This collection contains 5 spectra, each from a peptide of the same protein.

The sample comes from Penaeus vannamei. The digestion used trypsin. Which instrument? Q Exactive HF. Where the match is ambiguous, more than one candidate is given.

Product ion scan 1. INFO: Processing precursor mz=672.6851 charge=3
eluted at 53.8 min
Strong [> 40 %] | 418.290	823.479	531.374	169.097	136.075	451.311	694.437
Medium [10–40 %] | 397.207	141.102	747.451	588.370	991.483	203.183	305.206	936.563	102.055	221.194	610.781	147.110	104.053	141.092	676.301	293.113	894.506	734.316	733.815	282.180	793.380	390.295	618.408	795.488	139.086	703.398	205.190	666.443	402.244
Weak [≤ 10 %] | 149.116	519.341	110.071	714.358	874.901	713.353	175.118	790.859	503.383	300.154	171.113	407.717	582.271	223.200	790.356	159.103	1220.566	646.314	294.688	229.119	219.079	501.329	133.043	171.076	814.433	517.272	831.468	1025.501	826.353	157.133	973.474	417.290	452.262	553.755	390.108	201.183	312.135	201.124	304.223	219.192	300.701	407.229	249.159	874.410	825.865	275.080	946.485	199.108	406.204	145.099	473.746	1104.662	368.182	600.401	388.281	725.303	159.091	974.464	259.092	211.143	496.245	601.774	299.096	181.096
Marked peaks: y1 (175.12), y3 (402.24), y4 (517.27), y5 (646.31), y6 (793.38), y8 (991.48), y8++ (496.25), b1 (418.29), b2 (519.34), b3 (618.41), b4 (747.45), y8-H2O (973.47), y8-NH3 (974.46), y13-H2O++ (790.86), b2-H2O (501.33), b3-H2O (600.40), a1 (390.30), immonium E (102.06), immonium M (104.05)
Proposed sequence: (itraq8)-ITVEFMPTFEDQVR (firm, 99%)

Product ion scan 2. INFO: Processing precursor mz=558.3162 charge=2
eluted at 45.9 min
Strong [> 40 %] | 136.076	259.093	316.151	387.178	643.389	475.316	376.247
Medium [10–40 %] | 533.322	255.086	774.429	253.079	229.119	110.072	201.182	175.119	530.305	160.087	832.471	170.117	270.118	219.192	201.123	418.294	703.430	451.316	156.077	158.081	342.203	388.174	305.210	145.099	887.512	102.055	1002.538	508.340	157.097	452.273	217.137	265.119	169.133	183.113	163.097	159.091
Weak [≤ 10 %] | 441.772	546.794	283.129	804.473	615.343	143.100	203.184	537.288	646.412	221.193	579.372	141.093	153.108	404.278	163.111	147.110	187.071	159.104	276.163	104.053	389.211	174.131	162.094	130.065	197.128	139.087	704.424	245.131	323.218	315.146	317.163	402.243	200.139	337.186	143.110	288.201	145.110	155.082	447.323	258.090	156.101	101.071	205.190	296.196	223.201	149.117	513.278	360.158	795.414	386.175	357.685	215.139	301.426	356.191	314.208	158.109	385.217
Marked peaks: y1 (175.12), y2 (288.20), y3 (402.24), y4 (530.31), y5 (643.39), y6 (774.43), y7 (887.51), y8 (1002.54), b2 (229.12), b3 (342.20), y3-NH3 (385.22), y4-NH3 (513.28), a2 (201.12), a3 (314.21), immonium Q (101.07), immonium M (104.05)
Proposed sequence: LDLMIQNLR (firm, 99%)

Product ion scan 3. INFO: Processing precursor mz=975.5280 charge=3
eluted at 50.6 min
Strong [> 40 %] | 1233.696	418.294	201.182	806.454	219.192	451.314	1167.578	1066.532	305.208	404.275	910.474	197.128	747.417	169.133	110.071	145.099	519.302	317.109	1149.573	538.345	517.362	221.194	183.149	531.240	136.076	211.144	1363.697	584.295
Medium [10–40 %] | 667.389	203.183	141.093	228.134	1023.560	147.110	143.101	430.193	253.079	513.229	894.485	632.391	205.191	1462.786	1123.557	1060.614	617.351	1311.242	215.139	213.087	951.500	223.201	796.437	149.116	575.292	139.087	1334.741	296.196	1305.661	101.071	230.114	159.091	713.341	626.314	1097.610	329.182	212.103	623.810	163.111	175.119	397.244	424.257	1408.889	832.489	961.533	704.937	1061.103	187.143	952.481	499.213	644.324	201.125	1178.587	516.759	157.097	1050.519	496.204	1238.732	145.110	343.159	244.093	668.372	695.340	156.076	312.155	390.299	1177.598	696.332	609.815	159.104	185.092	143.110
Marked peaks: y1 (451.31), y2 (538.35), y3 (667.39), y4 (796.44), y5 (910.47), y6 (1023.56), y8 (1233.70), y8++ (617.35), y9 (1334.74), b1 (404.28), b2 (519.30), b3 (632.39), b4 (747.42), b5 (894.49), b6 (951.50), b7 (1066.53), b8 (1167.58), b10 (1363.70), b11 (1462.79), b8-H2O (1149.57), internal PVV (296.20), internal VQT (329.18), internal TPVV (397.24), immonium Q (101.07)
Proposed sequence: (itraq8)-VDIDFGDTPVVQTPIINEESK(itraq8) (firm, 99%)

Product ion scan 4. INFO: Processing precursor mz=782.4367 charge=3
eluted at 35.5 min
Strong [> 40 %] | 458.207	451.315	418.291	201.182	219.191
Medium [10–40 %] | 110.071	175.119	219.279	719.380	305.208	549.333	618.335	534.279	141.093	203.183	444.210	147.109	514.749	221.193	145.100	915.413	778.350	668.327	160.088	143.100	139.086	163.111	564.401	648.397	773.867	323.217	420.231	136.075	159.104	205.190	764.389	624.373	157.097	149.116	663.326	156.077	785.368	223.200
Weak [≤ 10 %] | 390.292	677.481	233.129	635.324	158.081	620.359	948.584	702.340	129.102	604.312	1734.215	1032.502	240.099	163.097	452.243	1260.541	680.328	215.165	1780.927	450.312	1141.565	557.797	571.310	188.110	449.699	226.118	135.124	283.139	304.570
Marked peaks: y1 (451.32), y2 (564.40), y3 (677.48), y6 (948.58), b2 (534.28), b3 (663.33), b4 (778.35), b5 (915.41), b5++ (458.21), b6++ (514.75), b7 (1141.57), b8++ (635.32), b11++ (785.37), b5-NH3++ (449.70), immonium H (110.07)
Proposed sequence: (itraq8)-NDEN(deam)HIIQQDGVLIK(itraq8) (firm, 98%)

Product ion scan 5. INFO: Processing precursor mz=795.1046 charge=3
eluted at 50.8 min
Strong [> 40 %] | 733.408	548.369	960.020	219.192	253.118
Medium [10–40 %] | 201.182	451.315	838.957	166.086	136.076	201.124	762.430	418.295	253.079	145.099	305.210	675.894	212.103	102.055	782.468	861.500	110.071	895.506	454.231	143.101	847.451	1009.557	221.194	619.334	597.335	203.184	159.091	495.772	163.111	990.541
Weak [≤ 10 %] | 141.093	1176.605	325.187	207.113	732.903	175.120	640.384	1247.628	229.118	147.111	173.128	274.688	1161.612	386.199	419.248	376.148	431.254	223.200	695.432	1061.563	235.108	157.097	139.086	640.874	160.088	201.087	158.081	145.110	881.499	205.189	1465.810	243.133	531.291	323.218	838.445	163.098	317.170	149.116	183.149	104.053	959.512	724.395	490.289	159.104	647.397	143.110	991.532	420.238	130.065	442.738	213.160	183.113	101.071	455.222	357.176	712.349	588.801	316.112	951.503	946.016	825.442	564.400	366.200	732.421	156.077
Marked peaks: y1 (166.09), y2 (253.12), y3 (366.20), b2 (490.29), b3 (619.33), b4 (732.42), b5 (847.45), b6++ (640.38), b7++ (675.89), b8 (1465.81), b8++ (733.41), b10++ (838.96), b11++ (895.51), b12++ (960.02), b13++ (1009.56), y2-H2O (235.11), b8-H2O++ (724.40), b12-NH3++ (951.50), internal PNL (325.19), internal NLE (357.18), internal PNLE (454.23), immonium E (102.06), tag ion (305.21)
Proposed sequence: (itraq8)-NAEIDK(itraq8)ADPNLEVLSF (firm, 99%)

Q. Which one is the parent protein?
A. Fasciclin-2 (C7M84_001105, A0A3R7QIP8).

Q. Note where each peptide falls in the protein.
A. LDLMIQNLR (82-90), VDIDFGDTPVVQTPIINEESK (119-139), NDENHIIQQDGVLIK (163-177), ITVEFMPTFEDQVR (401-414), NAEIDKADPNLEVLSF (445-460).

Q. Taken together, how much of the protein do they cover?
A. Coverage: 75 of 849 residues, 9%.